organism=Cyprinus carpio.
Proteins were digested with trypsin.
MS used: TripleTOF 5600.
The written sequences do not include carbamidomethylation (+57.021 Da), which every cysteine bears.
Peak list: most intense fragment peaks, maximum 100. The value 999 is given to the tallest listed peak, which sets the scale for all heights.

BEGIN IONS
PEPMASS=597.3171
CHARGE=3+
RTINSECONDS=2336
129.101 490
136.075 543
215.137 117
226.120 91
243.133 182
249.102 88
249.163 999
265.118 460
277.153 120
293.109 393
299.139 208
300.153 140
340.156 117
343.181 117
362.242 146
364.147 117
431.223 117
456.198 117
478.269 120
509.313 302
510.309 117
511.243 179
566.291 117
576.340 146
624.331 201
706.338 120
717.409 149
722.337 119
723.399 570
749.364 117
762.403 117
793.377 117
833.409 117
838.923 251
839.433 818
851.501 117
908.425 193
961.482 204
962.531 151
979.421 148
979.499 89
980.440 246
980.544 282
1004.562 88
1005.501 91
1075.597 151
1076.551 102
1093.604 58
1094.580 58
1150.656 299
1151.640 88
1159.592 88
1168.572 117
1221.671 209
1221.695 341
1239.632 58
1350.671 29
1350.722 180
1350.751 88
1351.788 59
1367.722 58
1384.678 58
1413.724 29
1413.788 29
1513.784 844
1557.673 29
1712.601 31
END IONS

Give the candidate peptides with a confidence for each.
IYYEAGLEKVDFSKK 99%

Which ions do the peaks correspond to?
y1-18 129.101; immonium Y 136.075; int LE-28 215.137; int LE 243.133; a2 249.163; b2 277.153; int GLE 300.153; y3 362.242; int YEA 364.147; y4 509.313; y5 624.331; b12-17^2+ 706.338; y6 723.399; b13-18^2+ 749.364; y14^2+ 838.923; y7 851.501; y8-18 962.531; y8 980.544; y9-18 1075.597; y9 1093.604; y10 1150.656; y11 1221.695; y12 1350.722; y13 1513.784

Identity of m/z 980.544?
m/z 980.544 is assigned as y8, that is, the last 8 residues (EKVDFSKK), charge 1+.